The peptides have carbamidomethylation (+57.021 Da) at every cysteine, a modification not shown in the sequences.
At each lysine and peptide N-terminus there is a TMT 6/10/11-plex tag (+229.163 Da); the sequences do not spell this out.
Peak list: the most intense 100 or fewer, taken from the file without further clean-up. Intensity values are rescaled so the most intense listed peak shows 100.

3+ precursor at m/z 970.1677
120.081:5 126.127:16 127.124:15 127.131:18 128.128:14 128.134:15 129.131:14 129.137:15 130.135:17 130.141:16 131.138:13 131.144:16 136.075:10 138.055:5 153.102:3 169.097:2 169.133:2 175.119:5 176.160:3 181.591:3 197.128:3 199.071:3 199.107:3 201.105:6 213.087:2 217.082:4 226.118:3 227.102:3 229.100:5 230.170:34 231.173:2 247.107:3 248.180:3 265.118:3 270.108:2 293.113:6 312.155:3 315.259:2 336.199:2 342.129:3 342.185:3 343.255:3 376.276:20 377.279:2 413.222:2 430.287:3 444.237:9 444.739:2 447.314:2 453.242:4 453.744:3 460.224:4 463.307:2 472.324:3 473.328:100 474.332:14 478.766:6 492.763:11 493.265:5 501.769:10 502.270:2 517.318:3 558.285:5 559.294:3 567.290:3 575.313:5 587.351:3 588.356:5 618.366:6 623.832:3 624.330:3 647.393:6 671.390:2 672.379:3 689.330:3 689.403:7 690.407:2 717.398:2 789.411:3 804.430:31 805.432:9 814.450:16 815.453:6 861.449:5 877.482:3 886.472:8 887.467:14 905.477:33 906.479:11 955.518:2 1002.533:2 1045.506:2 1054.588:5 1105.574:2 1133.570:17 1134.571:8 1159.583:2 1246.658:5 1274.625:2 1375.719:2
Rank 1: LSSTADTPMLAGVSEYELPEDPK
Posterior probability: 0.99
PTMs: only the fixed ones
Elemental formula: C122[13C]8H208N26[15N]2O44S
Calculated mass: 2907.4829 Da
Explained intensity: 77%
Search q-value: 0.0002
Fragment matches: 376.276 = y1 +K; 473.328 = y2 +P; 588.356 = y3 +D; 717.398 = y4 +E; 814.450 = y5 +P; 343.255 = b1 +L; 430.287 = b2 +S; 517.318 = b3 +S; 618.366 = b4 +T; 689.403 = b5 +A; 804.430 = b6 +D; 905.477 = b7 +T; 1002.533 = b8 +P; 1133.570 = b9 +M; 1246.658 = b10 +L; 1274.625 = y22-H2O²⁺; 671.390 = b5-H2O; 887.467 = b7-H2O; 315.259 = a1; 877.482 = a7; 1105.574 = a9; 199.071 = int(DT-H2O); 199.107 = int(TP); 201.105 = int(PM-CO); 213.087 = int(DP); 217.082 = int(DT); 227.102 = int(PE); 229.100 = int(PM); 265.118 = int(EY-CO); 293.113 = int(EY); 342.129 = int(PED); 342.185 = int(PML); 413.222 = int(PMLA); 136.075 = Imm-Y; 230.170 = cleaved tag; 126.127 = reporter; 127.124 = reporter; 127.131 = reporter; 128.128 = reporter; 128.134 = reporter; 129.131 = reporter; 129.137 = reporter; 130.135 = reporter; 130.141 = reporter; 131.138 = reporter; 131.144 = reporter; 231.173 = cleaved tag iso1; 377.279 = y1 iso1; 474.332 = y2 iso1; 690.407 = b5 iso1; 805.432 = b6 iso1; 815.453 = y5 iso1; 906.479 = b7 iso1; 1134.571 = b9 iso1

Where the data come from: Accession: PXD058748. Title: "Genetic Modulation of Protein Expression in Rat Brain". The biological material was derived from Rattus norvegicus. The sample: material: whole brain. Protease used: trypsin. Fragmentation: HCD; instrument: Orbitrap Fusion.